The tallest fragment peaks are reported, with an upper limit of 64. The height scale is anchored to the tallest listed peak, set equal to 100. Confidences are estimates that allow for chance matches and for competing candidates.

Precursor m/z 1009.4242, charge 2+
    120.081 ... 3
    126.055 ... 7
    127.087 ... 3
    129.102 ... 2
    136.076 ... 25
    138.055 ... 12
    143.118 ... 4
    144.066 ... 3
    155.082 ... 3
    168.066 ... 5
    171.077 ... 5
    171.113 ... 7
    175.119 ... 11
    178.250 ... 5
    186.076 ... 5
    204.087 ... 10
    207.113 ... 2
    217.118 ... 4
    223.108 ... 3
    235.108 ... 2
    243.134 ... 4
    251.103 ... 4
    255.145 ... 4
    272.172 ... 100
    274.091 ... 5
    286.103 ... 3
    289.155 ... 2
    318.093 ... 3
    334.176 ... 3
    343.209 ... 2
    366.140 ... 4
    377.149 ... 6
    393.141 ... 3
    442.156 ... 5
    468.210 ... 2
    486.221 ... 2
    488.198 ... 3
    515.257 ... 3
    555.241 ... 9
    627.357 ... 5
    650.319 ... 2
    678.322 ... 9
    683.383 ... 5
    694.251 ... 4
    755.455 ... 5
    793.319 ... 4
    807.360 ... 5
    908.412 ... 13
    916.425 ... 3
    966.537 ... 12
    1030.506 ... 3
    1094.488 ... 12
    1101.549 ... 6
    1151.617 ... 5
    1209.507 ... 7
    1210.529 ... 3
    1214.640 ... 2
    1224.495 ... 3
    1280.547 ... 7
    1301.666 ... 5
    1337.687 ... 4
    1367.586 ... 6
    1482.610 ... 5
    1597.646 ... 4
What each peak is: 175.119 (y1), 272.172 (y2), 515.257 (y4), 678.322 (y5), 807.360 (y6), 908.412 (y7), 1094.488 (y8), 1209.507 (y9), 1280.547 (y10), 1367.586 (y11), 1482.610 (y12), 1597.646 (y13), 171.113 (b2), 334.176 (b3), 255.145 (y2-NH3), 143.118 (a2), 207.113 (int(AY-CO)), 223.108 (int(YS-CO)), 235.108 (int(AY)), 251.103 (int(YS)), 318.093 (int(SN[Deamidated]D)), 136.076 (Y immonium)
Best candidate: VAYSN[Deamidated]DSAN[Deamidated]WTEYQDPR 99%
Elemental formula: C87H120N22O34
Precursor mass error: +0.1 ppm
Explained intensity: 56%
Bond coverage: 14 of 16
Observed mass: 2016.834 Da

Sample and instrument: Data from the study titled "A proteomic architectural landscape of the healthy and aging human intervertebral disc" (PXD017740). The material is from Homo sapiens. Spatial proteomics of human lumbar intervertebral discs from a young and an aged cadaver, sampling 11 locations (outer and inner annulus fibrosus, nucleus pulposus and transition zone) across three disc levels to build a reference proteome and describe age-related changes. Recorded for this sample: material: intervertebral disc; extract: 4M guanidine hydrochloride extract, tryptic peptides; fraction: high pH reversed-phase fraction 2. Enzyme: trypsin. Measured on Orbitrap Fusion Lumos (HCD).